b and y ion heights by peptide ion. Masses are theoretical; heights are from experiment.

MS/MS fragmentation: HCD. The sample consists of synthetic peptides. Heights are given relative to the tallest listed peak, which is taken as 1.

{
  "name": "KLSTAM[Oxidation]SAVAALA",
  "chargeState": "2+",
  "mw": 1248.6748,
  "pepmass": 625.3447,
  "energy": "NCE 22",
  "mz": [203.139,242.186,274.176,329.218,345.213,403.707,430.266,444.282,453.242,488.760,501.303,524.279,580.821,602.351,648.339,735.371,806.408,905.476,976.513,1047.550,1160.634],
  "h": [0.280,0.008,0.055,0.007,0.046,0.011,0.008,0.012,0.076,0.467,0.017,1.000,0.361,0.007,0.017,0.009,0.036,0.098,0.148,0.668,0.006],
  "ion": ["y2","b2","y3","b3","y4","b8²⁺","b4","y5","b9²⁺","b10²⁺","b5","b11²⁺","b12²⁺","y7","b6","b7","b8","b9","b10","b11","b12"]
}

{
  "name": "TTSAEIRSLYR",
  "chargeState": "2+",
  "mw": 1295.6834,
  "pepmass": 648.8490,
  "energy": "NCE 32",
  "mz": [175.119,203.103,290.135,338.182,404.245,504.285,538.298,598.325,759.400,959.516,1094.595,1122.579],
  "h": [1.000,0.305,0.283,0.099,0.870,0.100,0.277,0.120,0.110,0.149,0.293,0.369],
  "ion": ["y1","b2","b3","y2","y6²⁺","y8²⁺","y4","y10²⁺","b7","b9","y9","b10"]
}

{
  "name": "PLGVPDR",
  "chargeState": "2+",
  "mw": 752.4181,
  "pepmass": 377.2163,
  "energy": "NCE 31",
  "mz": [175.119,211.144,268.166,367.234,387.199,486.267,543.289,656.373],
  "h": [0.392,0.198,0.151,0.044,0.287,0.064,1.000,0.600],
  "ion": ["y1","b2","b3","b4","y3","y4","y5","y6"]
}

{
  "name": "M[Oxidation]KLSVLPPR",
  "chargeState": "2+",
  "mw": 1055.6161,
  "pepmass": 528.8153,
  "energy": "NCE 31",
  "mz": [175.119,272.172,276.138,369.224,389.222,455.298,476.254,482.309,575.322,581.377,668.409,688.406,781.493,785.459,909.588],
  "h": [0.162,0.040,0.394,0.513,0.334,0.061,0.042,0.291,0.062,0.185,1.000,0.085,0.735,0.009,0.046],
  "ion": ["y1","y2","b2","y3","b3","y8²⁺","b4","y4","b5","y5","y6","b6","y7","b7","y8"]
}

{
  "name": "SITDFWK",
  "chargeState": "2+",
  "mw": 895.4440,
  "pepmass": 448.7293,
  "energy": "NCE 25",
  "mz": [147.113,201.123,302.171,333.192,348.671,405.213,417.198,480.261,564.266,595.287,696.335,809.419],
  "h": [0.019,0.194,0.012,0.058,0.017,0.014,0.001,0.079,0.001,0.065,1.000,0.012],
  "ion": ["y1","b2","b3","y2","y5²⁺","y6²⁺","b4","y3","b5","y4","y5","y6"]
}

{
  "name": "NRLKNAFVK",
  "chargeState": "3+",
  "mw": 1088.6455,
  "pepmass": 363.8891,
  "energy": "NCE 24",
  "mz": [136.079,147.113,197.128,232.647,246.181,256.669,271.151,289.668,313.690,349.209,353.716,384.235,393.250,410.258,422.743,464.287,472.277,488.309,512.330,578.330,626.373,697.410,706.425,844.479],
  "h": [0.009,0.804,0.014,0.031,0.424,0.105,0.531,0.134,0.443,0.422,0.078,0.647,0.619,0.062,0.502,0.975,0.353,0.114,1.000,0.959,0.094,0.099,0.038,0.089],
  "ion": ["b2²⁺","y1","y3²⁺","y4²⁺","y2","b4²⁺","b2","y5²⁺","b5²⁺","b6²⁺","y6²⁺","b3","y3","y7²⁺","b7²⁺","y4","b8²⁺","y8²⁺","b4","y5","b5","b6","y6","b7"]
}

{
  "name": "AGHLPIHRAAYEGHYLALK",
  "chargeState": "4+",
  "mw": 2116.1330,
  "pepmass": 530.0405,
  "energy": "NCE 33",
  "mz": [129.066,147.113,260.197,266.125,331.234,372.724,379.209,401.235,441.756,444.318,504.260,512.794,547.287,558.615,580.318,594.325,596.309,607.381,618.012,619.988,658.847,663.699,687.357,744.440,755.887,764.905,821.447,837.418,869.973],
  "h": [0.076,0.525,0.111,0.694,0.130,0.131,0.238,0.166,0.056,0.141,0.458,0.086,0.073,0.338,1.000,0.084,0.258,0.232,0.147,0.196,0.120,0.053,0.293,0.079,0.309,0.212,0.169,0.059,0.114],
  "ion": ["b2","y1","y2","b3","y3","y6²⁺","b4","y7²⁺","b8²⁺","y4","b14³⁺","b10²⁺","y9²⁺","b15³⁺","y15³⁺","b11²⁺","b16³⁺","y5","y16³⁺","b17³⁺","b12²⁺","y17³⁺","b13²⁺","y6","b14²⁺","y13²⁺","y14²⁺","b15²⁺","y15²⁺"]
}